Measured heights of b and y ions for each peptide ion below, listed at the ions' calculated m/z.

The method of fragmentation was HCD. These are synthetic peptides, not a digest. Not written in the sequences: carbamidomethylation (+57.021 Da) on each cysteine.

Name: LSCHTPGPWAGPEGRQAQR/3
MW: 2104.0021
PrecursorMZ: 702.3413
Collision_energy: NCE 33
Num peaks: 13
175.119 4 y1
358.202 2 y6^2+
498.213 4 b4
499.760 2 y9^2+
535.279 1 y10^2+
599.261 10 b5
676.845 4 y12^2+
705.355 8 y13^2+
715.396 2 y6
753.882 100 y14^2+
804.406 23 y15^2+
872.935 11 y16^2+
952.950 2 y17^2+

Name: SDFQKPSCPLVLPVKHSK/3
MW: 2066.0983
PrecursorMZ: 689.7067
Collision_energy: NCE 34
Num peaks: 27
147.113 14 y1
203.066 12 b2
234.145 8 y2
348.214 19 y6^2+
350.135 11 b3
371.204 40 y3
404.756 9 y7^2+
475.705 7 b8^2+
478.193 15 b4
499.299 15 y4
524.232 12 b9^2+
559.358 3 y10^2+
580.774 4 b10^2+
598.367 6 y5
606.288 5 b5
639.374 3 y11^2+
695.420 100 y6
703.341 3 b6
731.416 7 y13^2+
795.463 6 y14^2+
808.504 34 y7
907.572 23 y8
950.404 35 b8
1020.656 4 y9
1117.709 10 y10
1160.541 16 b10
1259.609 5 b11

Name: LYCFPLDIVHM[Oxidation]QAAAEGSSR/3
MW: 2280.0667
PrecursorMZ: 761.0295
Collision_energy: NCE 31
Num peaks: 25
175.119 9 y1
262.151 2 y2
277.155 32 b2
349.183 3 y3
406.204 15 y4
437.185 44 b3
535.247 7 y5
580.759 22 y11^2+
606.284 11 y6
630.294 6 y12^2+
677.321 13 y7
686.836 8 y13^2+
744.349 11 y14^2+
748.358 12 y8
800.891 10 y15^2+
849.417 100 y16^2+
876.417 19 y9
922.952 30 y17^2+
1002.967 18 y18^2+
1023.452 14 y10
1084.499 2 y19^2+
1160.511 23 y11
1259.580 11 y12
1372.664 2 y13
1487.691 2 y14

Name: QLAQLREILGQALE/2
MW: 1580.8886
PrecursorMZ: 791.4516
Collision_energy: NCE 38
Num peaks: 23
148.060 94 y1
242.150 64 b2
261.145 100 y2
313.187 71 b3
332.182 13 y3
420.240 16 b7^2+
441.246 11 b4
476.782 12 b8^2+
533.324 14 b9^2+
561.835 37 b10^2+
630.346 5 y6
661.383 12 b12^2+
710.431 16 b6
839.473 48 b7
952.557 67 b8
1028.573 17 y9
1065.641 68 b9
1122.663 86 b10
1141.658 20 y10
1250.722 54 b11
1269.716 17 y11
1321.759 38 b12
1340.753 57 y12

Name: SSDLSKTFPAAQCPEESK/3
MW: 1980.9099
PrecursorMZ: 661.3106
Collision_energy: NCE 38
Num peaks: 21
147.113 25 y1
175.071 23 b2
234.145 40 y2
290.098 39 b3
295.145 8 y5^2+
363.187 26 y3
403.182 8 b4
482.243 4 b9^2+
490.214 6 b5
492.230 14 y4
589.283 100 y5
618.309 6 b6
719.357 15 b7
749.313 35 y6
790.375 4 y14^2+
866.425 13 b8
877.372 7 y7
948.409 17 y8
1019.446 10 y9
1034.515 5 b10
1116.499 13 y10

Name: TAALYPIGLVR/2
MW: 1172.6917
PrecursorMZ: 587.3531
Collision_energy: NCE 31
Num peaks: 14
173.092 23 b2
175.119 3 y1
244.129 46 b3
274.187 1 y2
327.719 8 y6^2+
357.213 12 b4
409.250 6 y7^2+
444.293 4 y4
520.277 2 b5
557.377 3 y5
654.430 100 y6
817.493 52 y7
930.577 18 y8
1001.614 19 y9

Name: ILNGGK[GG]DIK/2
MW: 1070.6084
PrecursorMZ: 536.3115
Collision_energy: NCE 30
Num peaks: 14
147.113 6 y1
227.175 27 b2
260.197 12 y2
341.218 3 b3
366.206 1 y6^2+
375.224 3 y3
423.227 9 y7^2+
479.769 11 y8^2+
617.362 2 y4
674.383 6 y5
731.405 29 y6
812.426 5 b7
845.448 100 y7
958.532 21 y8

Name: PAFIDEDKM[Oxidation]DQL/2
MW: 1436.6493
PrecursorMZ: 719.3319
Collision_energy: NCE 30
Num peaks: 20
132.102 10 y1
169.097 100 b2
260.160 6 y2
316.166 88 b3
375.187 3 y3
429.250 16 b4
505.211 3 y8^2+
544.277 15 b5
589.755 10 b10^2+
650.318 7 y5
673.319 6 b6
765.345 9 y6
788.346 10 b7
894.387 12 y7
916.441 8 b8
1009.414 39 y8
1122.498 18 y9
1178.503 6 b10
1269.567 18 y10
1340.604 10 y11